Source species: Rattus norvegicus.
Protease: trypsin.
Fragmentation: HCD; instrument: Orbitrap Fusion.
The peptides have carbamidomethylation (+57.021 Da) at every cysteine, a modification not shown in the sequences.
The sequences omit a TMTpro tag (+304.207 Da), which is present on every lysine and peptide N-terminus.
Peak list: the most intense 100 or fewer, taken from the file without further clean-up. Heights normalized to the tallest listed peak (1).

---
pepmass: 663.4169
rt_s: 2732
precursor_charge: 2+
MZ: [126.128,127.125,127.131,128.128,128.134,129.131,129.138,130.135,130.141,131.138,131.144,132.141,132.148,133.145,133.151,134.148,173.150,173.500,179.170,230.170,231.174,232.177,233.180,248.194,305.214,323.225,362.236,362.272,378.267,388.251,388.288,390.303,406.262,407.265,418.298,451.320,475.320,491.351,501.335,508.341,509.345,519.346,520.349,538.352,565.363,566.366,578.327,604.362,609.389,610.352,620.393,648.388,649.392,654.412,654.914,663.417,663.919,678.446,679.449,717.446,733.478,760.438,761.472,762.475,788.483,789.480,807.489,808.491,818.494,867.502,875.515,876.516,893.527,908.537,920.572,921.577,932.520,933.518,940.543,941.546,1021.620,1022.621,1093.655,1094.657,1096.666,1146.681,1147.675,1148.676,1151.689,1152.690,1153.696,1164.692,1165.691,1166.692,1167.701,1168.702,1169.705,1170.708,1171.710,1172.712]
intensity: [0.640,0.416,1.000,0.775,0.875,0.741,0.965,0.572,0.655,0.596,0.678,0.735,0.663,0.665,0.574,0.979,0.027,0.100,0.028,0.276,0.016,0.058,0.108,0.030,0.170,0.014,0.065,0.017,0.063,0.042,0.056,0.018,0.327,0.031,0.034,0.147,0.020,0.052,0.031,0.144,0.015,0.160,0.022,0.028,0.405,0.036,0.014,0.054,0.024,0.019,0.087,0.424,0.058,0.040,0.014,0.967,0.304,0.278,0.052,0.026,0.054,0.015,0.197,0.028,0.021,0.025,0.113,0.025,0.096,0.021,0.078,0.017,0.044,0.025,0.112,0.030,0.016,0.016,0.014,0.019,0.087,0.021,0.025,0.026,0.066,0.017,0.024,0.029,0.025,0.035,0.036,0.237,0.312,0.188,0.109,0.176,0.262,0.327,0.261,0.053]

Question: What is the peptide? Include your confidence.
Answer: TLELGGK
Certainty: secure

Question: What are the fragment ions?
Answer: 127.131 (reporter) | 134.148 (reporter) | 663.417 (prec++) | 129.138 (reporter) | 128.134 (reporter) | 128.128 (reporter) | 129.131 (reporter) | 132.141 (reporter) | 131.144 (reporter) | 133.145 (reporter) | 132.148 (reporter) | 130.141 (reporter) | 126.128 (reporter) | 131.138 (reporter) | 133.151 (reporter) | 130.135 (reporter) | 648.388 (b3) | 127.125 (reporter) | 565.363 (y3) | 406.262 (b1) | 663.919 (prec++ M+1) | 678.446 (y4) | 761.472 (b4) | 305.214 (cleaved tag) | 519.346 (b2) | 451.320 (y1) | 508.341 (y2) | 807.489 (y5) | 920.572 (y6) | 818.494 (b5) | 620.393 (a3) | 875.515 (b6) | 378.267 (a1) | 649.392 (b3 M+1) | 733.478 (a4) | 491.351 (a2) | 679.449 (y4 M+1) | 654.412 (prec-H2O++) | 566.366 (y3 M+1) | 501.335 (b2-H2O) | 407.265 (b1 M+1) | 921.577 (y6 M+1) | 762.475 (b4 M+1) | 789.480 (y5-H2O) | 808.491 (y5 M+1) | 520.349 (b2 M+1) | 876.516 (b6 M+1) | 509.345 (y2 M+1) | 654.914 (prec-H2O++ M+1)